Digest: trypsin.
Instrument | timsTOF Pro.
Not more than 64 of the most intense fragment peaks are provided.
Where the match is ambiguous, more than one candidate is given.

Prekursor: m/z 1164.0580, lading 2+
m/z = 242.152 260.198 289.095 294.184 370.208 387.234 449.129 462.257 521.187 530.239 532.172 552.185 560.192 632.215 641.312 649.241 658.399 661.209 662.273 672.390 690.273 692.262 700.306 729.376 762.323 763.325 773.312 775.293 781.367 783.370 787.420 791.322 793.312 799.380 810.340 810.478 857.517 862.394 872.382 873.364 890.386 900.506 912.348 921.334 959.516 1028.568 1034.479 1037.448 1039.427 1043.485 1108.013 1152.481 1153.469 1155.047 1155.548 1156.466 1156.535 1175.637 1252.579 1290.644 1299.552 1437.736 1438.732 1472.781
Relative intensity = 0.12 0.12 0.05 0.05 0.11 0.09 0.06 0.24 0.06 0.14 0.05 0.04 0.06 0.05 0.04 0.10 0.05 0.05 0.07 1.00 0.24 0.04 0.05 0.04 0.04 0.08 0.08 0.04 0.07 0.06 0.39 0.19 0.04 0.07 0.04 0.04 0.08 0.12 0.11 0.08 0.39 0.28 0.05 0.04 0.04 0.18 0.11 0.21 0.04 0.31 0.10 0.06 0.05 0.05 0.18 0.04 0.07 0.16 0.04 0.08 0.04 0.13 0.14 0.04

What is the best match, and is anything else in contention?
LQQC(cam)C(cam)TVFDFQLDPLSDLK [99%]

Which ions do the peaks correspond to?
242.152 = b2, 260.198 = y2, 289.095 = QC(cam) internal, 370.208 = b3, 449.129 = QC(cam)C(cam) internal, 462.257 = y4, 521.187 = C(cam)C(cam)TV internal, 530.239 = b4, 662.273 = a5, 672.390 = y6, 690.273 = b5, 763.325 = a6, 773.312 = b6-H2O, 787.420 = y7, 791.322 = b6, 862.394 = a7, 872.382 = b7-H2O, 873.364 = b7-NH3, 890.386 = b7, 900.506 = y8, 1028.568 = y9, 1034.479 = y17-H2O^2, 1037.448 = b8, 1043.485 = y17^2, 1152.481 = b9, 1155.047 = precursor-H2O^2, 1155.548 = precursor-NH3^2, 1175.637 = y10, 1290.644 = y11, 1299.552 = b10, 1437.736 = y12, 1438.732 = y12 M+1

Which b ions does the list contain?
b2, b3, b4, b5, b6, b7, b8, b9 and b10.

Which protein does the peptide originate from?
Serine/threonine protein phosphatase 2A regulatory subunit (XAT740_LOCUS29721, A0A815F144, Adineta ricciae), residues 151 to 169 (not unique: other genes encoding it, 9).

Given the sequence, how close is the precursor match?
Theoretical m/z 1164.0560; mass error +1.8 ppm.

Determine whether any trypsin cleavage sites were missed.
Missed sites: 0.